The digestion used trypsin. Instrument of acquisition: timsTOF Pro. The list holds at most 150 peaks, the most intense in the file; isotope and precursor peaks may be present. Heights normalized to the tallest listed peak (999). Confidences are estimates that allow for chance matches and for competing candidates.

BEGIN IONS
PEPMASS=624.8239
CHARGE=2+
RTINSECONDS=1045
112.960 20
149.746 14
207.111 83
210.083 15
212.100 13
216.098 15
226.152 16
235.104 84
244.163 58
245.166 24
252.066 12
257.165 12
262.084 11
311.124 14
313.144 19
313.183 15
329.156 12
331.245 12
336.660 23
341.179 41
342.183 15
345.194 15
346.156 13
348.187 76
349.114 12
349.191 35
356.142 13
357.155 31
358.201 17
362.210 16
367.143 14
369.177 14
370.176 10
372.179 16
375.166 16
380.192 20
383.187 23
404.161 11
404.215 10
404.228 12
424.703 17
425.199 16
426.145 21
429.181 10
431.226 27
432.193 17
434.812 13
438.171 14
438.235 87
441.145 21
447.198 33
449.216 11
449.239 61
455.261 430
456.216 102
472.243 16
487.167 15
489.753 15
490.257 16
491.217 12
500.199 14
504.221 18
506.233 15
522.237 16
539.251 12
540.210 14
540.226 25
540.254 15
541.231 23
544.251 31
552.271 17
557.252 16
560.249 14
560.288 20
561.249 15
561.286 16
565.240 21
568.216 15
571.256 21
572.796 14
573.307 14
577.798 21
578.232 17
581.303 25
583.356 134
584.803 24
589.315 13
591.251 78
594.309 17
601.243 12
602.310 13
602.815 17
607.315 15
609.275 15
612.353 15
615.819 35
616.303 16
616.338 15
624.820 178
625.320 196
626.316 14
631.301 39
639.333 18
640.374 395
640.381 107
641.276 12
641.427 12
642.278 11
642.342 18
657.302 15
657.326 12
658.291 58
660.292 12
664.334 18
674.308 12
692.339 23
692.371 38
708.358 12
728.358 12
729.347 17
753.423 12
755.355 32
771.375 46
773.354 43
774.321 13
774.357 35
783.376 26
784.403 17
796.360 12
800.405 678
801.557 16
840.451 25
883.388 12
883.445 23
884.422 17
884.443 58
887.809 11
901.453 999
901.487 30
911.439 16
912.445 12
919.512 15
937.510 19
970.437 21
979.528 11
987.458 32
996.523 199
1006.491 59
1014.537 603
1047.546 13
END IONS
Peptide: SFLTC[Carbamidomethyl]GKPNPK (very high, 99%)
Formula: C55H89N15O16S
Calculated monoisotopic mass: 1247.6332 Da
Share of listed intensity explained: 65%
Cleavages seen: 9 of 10
Measured neutral mass: 1247.633 Da
Assignments: a2 at 207.111 | b2 at 235.104 | y2 at 244.163 | y2 isotope at 245.166 | int. TC[Carbamidomethyl] at 262.084 | y3-NH3 at 341.179 | y3-NH3 isotope at 342.183 | int. C[Carbamidomethyl]GK at 346.156 | b3 at 348.187 | b3 isotope at 349.191 | int. LTC[Carbamidomethyl]-H2O at 357.155 | y3 at 358.201 | int. LTC[Carbamidomethyl] at 375.166 | b4-H2O at 431.226 | int. LTC[Carbamidomethyl]G at 432.193 | y4-NH3 at 438.235 | int. TC[Carbamidomethyl]GK at 447.198 | b4 at 449.239 | y4 at 455.261 | int. FLTC[Carbamidomethyl] at 522.237 | y10-NH3++ at 572.796 | y10++ at 581.303 | y5 at 583.356 | b5-H2O at 591.251 | b5 at 609.275 | p-H2O++ at 615.819 | p-NH3++ at 616.303 | p++ at 624.820 | p++ isotope at 625.320 | y6 at 640.381 | y7-NH3 at 783.376 | y7 at 800.405 | y8-H2O at 883.445 | y8-NH3 at 884.422 | y8 at 901.453 | b9-H2O at 987.458 | y9-H2O at 996.523 | y9 at 1014.537